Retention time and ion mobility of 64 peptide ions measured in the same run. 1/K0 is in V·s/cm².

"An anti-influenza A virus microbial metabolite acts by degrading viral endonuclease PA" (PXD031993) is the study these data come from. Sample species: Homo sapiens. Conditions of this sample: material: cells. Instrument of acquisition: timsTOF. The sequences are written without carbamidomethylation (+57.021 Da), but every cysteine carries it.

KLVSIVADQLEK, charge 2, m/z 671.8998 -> 1/K0 0.994, RT 39.4 min
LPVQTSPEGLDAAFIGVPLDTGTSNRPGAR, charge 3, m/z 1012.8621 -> 1/K0 1.229, RT 71.8 min
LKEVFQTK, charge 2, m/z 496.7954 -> 1/K0 0.865, RT 14.4 min
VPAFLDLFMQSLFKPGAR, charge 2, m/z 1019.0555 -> 1/K0 1.309, RT 89.6 min
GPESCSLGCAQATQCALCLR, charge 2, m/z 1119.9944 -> 1/K0 1.237, RT 44.8 min
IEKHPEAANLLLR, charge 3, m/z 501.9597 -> 1/K0 0.768, RT 27.8 min
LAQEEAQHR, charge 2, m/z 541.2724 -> 1/K0 0.877, RT 6.6 min
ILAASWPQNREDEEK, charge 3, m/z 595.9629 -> 1/K0 0.855, RT 29.0 min
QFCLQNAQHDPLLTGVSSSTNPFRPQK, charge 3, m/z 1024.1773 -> 1/K0 1.229, RT 56.5 min
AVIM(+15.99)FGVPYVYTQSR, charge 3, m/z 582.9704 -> 1/K0 0.906, RT 64.4 min
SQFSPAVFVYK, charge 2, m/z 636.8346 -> 1/K0 0.937, RT 55.8 min
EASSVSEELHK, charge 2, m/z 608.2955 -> 1/K0 0.931, RT 10.1 min
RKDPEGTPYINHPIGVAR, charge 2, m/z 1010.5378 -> 1/K0 1.162, RT 20.6 min
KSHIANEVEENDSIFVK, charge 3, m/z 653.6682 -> 1/K0 0.869, RT 29.7 min
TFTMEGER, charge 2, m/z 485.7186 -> 1/K0 0.865, RT 19.0 min
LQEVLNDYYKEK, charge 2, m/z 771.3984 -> 1/K0 1.084, RT 30.2 min
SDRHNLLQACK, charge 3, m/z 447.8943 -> 1/K0 0.769, RT 8.8 min
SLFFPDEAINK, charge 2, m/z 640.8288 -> 1/K0 0.945, RT 58.7 min
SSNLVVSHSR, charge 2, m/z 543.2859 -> 1/K0 0.906, RT 8.0 min
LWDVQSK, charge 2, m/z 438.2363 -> 1/K0 0.795, RT 24.8 min
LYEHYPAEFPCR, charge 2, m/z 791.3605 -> 1/K0 1.049, RT 33.6 min
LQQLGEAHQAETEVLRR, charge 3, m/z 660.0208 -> 1/K0 0.937, RT 27.5 min
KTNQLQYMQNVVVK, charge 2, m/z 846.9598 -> 1/K0 1.116, RT 35.7 min
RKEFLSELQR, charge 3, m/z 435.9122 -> 1/K0 0.790, RT 21.2 min
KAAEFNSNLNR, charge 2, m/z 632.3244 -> 1/K0 0.935, RT 10.9 min
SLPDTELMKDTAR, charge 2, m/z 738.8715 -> 1/K0 1.066, RT 32.1 min
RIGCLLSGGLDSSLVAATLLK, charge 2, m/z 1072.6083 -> 1/K0 1.269, RT 79.7 min
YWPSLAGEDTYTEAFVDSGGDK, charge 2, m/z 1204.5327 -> 1/K0 1.287, RT 71.7 min
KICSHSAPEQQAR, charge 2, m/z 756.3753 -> 1/K0 1.019, RT 6.5 min
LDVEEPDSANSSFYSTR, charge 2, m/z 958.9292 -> 1/K0 1.127, RT 39.9 min
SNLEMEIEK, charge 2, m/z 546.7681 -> 1/K0 0.872, RT 29.1 min
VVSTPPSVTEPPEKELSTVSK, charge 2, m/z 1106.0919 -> 1/K0 1.248, RT 37.0 min
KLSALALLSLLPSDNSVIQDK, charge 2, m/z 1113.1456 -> 1/K0 1.277, RT 83.5 min
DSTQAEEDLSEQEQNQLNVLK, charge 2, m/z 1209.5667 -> 1/K0 1.295, RT 51.7 min
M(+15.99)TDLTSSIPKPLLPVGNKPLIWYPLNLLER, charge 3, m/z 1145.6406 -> 1/K0 1.229, RT 86.8 min
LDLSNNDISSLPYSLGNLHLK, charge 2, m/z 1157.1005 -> 1/K0 1.282, RT 75.8 min
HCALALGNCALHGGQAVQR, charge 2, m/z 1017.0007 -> 1/K0 1.272, RT 25.3 min
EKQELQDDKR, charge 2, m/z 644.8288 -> 1/K0 0.937, RT 6.3 min
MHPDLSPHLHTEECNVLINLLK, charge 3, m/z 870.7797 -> 1/K0 1.006, RT 63.5 min
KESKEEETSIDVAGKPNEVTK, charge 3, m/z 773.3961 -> 1/K0 1.054, RT 12.4 min
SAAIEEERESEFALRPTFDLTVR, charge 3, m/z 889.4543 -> 1/K0 1.079, RT 59.2 min
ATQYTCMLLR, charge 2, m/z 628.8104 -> 1/K0 0.945, RT 43.4 min
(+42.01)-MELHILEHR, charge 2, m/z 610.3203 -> 1/K0 0.937, RT 47.9 min
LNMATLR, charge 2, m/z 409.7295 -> 1/K0 0.784, RT 27.6 min
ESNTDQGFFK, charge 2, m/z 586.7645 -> 1/K0 0.895, RT 26.2 min
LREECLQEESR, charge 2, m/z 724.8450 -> 1/K0 1.007, RT 10.2 min
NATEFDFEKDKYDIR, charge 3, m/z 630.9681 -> 1/K0 0.885, RT 36.5 min
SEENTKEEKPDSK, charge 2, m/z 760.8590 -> 1/K0 0.971, RT 3.1 min
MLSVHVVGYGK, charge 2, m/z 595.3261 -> 1/K0 0.943, RT 33.4 min
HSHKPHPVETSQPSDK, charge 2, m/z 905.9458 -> 1/K0 1.112, RT 6.1 min
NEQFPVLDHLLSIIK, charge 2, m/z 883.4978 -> 1/K0 1.136, RT 87.2 min
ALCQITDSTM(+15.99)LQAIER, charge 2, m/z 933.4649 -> 1/K0 1.158, RT 48.7 min
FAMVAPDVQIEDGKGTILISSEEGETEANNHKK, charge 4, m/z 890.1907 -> 1/K0 1.079, RT 55.3 min
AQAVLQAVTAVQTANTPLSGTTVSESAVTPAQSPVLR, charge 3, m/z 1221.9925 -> 1/K0 1.232, RT 73.5 min
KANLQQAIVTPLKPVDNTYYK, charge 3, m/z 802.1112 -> 1/K0 0.972, RT 43.9 min
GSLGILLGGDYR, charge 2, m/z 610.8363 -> 1/K0 0.948, RT 59.9 min
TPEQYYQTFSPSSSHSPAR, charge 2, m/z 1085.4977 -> 1/K0 1.221, RT 31.4 min
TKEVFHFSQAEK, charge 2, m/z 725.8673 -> 1/K0 1.018, RT 17.2 min
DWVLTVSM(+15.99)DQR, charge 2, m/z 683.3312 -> 1/K0 0.989, RT 60.1 min
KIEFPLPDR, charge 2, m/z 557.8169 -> 1/K0 0.876, RT 41.3 min
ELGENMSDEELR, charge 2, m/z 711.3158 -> 1/K0 1.007, RT 29.4 min
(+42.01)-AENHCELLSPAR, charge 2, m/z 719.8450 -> 1/K0 1.011, RT 29.7 min
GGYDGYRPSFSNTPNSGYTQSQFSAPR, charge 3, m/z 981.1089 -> 1/K0 1.019, RT 42.1 min
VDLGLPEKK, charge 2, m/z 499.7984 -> 1/K0 0.859, RT 23.7 min